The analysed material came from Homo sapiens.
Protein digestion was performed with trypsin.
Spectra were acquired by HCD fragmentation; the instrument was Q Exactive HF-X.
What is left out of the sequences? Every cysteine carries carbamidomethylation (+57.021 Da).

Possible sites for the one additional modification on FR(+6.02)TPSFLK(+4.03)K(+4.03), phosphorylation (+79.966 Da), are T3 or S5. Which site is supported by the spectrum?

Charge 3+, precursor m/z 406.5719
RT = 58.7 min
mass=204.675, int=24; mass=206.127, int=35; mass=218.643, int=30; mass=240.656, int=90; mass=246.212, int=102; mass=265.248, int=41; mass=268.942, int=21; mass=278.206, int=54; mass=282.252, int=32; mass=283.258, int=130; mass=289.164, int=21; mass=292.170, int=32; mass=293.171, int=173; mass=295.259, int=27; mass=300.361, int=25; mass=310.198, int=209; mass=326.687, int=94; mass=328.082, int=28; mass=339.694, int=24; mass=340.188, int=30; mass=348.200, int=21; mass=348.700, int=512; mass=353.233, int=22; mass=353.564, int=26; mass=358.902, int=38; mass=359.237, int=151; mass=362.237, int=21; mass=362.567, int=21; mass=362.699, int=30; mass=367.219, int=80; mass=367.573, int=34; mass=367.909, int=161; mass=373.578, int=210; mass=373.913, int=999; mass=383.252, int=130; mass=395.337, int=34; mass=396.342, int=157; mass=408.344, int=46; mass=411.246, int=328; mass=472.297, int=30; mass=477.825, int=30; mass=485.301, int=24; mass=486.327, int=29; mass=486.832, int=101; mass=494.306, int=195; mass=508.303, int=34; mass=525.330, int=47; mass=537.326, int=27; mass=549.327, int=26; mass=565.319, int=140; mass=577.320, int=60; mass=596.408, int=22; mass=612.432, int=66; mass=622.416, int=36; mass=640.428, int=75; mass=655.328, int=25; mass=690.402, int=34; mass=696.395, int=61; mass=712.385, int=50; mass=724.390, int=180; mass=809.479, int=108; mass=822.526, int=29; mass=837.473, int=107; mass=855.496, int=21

Modification site S5, peptide FR(+6.02)TPS(+79.97)FLK(+4.03)K(+4.03). The ions b3++ at 206.127, b3 at 411.246 and b4 at 508.303 fit S5 and not T3.

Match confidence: almost certain
Explained peaks:
206.127  b3++
246.212  int LK(+4.03)
265.248  y2-H2O
283.258  y2
289.164  b5-H3PO4++
293.171  b2-NH3
310.198  b2
362.699  b6-H3PO4++
373.913  precursor-H3PO4+++
383.252  a3
396.342  y3
411.246  b3
485.301  b8-H3PO4++
486.832  y8-H3PO4++
508.303  b4
577.320  b5-H3PO4
612.432  y5-H3PO4
724.390  b6-H3PO4
837.473  b7-H3PO4